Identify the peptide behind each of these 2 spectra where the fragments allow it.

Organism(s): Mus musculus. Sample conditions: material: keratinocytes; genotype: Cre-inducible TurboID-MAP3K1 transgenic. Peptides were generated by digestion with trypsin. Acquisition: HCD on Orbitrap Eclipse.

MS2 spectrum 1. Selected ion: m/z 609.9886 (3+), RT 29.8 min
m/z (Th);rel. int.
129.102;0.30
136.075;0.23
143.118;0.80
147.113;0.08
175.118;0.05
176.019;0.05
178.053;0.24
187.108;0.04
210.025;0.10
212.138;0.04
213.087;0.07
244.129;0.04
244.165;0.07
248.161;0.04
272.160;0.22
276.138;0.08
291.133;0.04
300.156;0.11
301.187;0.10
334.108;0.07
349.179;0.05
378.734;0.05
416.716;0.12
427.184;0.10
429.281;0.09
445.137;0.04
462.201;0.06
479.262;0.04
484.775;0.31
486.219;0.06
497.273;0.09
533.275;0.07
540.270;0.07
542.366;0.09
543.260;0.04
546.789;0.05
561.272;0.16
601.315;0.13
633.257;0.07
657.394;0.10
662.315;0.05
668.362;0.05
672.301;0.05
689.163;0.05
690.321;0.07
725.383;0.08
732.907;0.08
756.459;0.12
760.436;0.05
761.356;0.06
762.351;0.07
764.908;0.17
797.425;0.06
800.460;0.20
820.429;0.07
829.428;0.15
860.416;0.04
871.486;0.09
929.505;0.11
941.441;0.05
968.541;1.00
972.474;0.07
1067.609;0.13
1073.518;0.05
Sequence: (cam)-IEGEM(ox)KVPDVDIKGPK
ID confidence: 80%
Alternative assignments: none of these (prob. 20%)
Fragment annotation:
| m/z | ion |
|---|---|
| 968.541 | y(9) |
| 143.118 | a(1) |
| 484.775 | y(9)²⁺ |
| 129.102 | y(1)-H2O |
| 272.160 | a(2) |
| 764.908 | y(14)²⁺ |
| 829.428 | y(15)²⁺ |
| 1067.609 | y(10) |
| 756.459 | y(7) |
| 300.156 | b(2) |
| 657.394 | y(6) |
| 301.187 | y(3) |
| 427.184 | int PDVD |
| 542.366 | y(5) |
| 871.486 | y(8) |
| 429.281 | y(4) |
| 732.907 | y(14)-CH4SO²⁺ |
| 147.113 | y(1) |
| 276.138 | int M(ox)K |
| 244.165 | y(2) |
| 334.108 | int GEM(ox) |
| 213.087 | int PD |
| 540.270 | int PDVDI |
| 820.429 | y(15)-H2O²⁺ |
| 633.257 | b(5) |
| 797.425 | y(15)-CH4SO²⁺ |
| 761.356 | b(6) |
| 462.201 | int GEM(ox)K |
| 486.219 | b(4) |
| 378.734 | y(7)²⁺ |
| 668.362 | int PDVDIK |
| 860.416 | b(7) |

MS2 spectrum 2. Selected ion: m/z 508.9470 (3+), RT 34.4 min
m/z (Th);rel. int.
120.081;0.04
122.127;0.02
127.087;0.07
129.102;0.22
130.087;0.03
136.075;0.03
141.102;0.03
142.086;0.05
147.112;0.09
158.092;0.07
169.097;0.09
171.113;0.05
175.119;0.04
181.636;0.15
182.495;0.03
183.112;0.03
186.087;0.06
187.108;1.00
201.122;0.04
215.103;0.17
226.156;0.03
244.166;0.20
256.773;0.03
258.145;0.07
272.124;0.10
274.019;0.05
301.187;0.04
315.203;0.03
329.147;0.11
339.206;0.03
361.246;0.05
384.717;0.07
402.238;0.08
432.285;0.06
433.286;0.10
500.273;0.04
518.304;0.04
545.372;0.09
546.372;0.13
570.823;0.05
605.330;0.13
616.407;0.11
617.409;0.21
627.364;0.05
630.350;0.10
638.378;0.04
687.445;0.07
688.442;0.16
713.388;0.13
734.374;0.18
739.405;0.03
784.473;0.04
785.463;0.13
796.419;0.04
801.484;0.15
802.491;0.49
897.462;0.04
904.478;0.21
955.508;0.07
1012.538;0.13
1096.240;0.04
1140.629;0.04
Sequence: VD(cam)LKGPEVDISAPK
ID confidence: 75%
Alternative assignments: (cam)-VDLKGPEVDISAPK (prob. 10%)
Too few site-determining ions to place the modification firmly.
Fragment annotation, assuming the first:
| m/z | ion |
|---|---|
| 129.102 | y(1)-H2O |
| 244.166 | y(2) |
| 713.388 | y(13)²⁺ |
| 1012.538 | y(10) |
| 630.350 | y(6) |
| 272.124 | b(2) |
| 147.112 | y(1) |
| 402.238 | y(4) |
| 955.508 | y(9) |
| 570.823 | y(11)²⁺ |
| 627.364 | y(12)²⁺ |
| 1140.629 | y(11) |
| 796.419 | b(7) |
| 226.156 | y(2)-H2O |
| 315.203 | y(3) |
| 130.087 | y(1)-NH3 |